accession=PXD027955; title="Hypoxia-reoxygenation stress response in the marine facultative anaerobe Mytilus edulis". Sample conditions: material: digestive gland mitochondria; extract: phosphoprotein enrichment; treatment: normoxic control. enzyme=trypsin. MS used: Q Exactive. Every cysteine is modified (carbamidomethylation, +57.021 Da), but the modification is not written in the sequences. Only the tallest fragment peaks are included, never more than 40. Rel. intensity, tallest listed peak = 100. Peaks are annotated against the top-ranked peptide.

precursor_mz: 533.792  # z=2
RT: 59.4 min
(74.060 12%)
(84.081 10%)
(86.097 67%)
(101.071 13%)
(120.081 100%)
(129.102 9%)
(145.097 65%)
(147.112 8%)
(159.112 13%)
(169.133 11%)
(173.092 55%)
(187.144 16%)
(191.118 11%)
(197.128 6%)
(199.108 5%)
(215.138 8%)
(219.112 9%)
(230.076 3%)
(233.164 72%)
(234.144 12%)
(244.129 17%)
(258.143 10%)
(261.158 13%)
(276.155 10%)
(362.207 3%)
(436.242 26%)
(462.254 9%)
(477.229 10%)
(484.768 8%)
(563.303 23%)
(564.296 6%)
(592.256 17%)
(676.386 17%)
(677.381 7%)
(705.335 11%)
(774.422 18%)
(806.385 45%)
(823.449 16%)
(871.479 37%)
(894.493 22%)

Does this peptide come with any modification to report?
No, there is none to report.

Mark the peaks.
147.112 y1; 276.155 y2; 462.254 y4; 563.303 y5; 676.386 y6; 823.449 y7; 894.493 y8; 173.092 b2; 244.129 b3; 129.102 y1-H2O; 258.143 y2-H2O; 74.060 a1; 145.097 a2; 187.144 int(IT-CO); 191.118 int(AF-CO); 197.128 int(IT-H2O); 215.138 int(IT); 219.112 int(AF); 84.081 immonium K-NH3; 86.097 immonium L/I; 120.081 immonium F

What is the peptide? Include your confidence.
#1 TAAFITSVEK - very strong
Looks chimeric with: FITIDNESK/2 at m/z 533.77, with 234.144 y2; 261.158 b2; 362.207 b3; 477.229 y4; 592.256 y5; 705.335 y6; 806.385 y7